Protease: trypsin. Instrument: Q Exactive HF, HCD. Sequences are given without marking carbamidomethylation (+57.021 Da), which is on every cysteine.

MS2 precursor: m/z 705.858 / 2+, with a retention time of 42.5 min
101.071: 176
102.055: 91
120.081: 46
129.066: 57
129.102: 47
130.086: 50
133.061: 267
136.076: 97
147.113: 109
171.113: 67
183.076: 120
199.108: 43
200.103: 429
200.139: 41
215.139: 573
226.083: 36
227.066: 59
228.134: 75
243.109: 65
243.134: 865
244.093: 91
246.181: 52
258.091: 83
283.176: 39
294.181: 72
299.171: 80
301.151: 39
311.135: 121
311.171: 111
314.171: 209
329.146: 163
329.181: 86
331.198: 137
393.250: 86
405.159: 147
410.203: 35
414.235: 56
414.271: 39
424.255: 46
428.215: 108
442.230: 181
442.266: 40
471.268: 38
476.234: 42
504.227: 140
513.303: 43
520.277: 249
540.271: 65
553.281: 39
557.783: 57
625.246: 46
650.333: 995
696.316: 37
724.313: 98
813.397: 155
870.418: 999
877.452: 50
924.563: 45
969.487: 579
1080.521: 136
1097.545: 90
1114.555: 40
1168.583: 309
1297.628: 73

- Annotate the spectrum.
  870.42: y7, 650.33: y5, 243.13: b2, 969.49: y8, 215.14: a2, 200.10: AQ internal, 1168.58: y10, 314.17: b3, 442.23: b4, 101.07: Imm-Q, 329.15: EAQ internal, 813.40: y6, 405.16: PCF internal, 504.23: PCFV internal, 1080.52: y9-NH3, 311.14: EAQ-H2O internal, 147.11: y1, 428.22: EAQV internal, 136.08: Imm-Y, 102.06: Imm-E, 1097.55: y9, 393.25: y3, 258.09: PC internal, 299.17: AQV internal, 228.13: QV internal, 1297.63: y11, 414.24: a4, 246.18: y2, 130.09: y1-NH3, 129.10: y1-H2O, 120.08: Imm-F, 200.14: QV-CO internal, 553.28: y4

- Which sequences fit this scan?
  1. IEAQVGYPCFVK (0.99)

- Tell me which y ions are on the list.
  y1, y2, y3, y4, y5, y6, y7, y8, y9, y10 and y11.

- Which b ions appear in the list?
  b2, b3 and b4.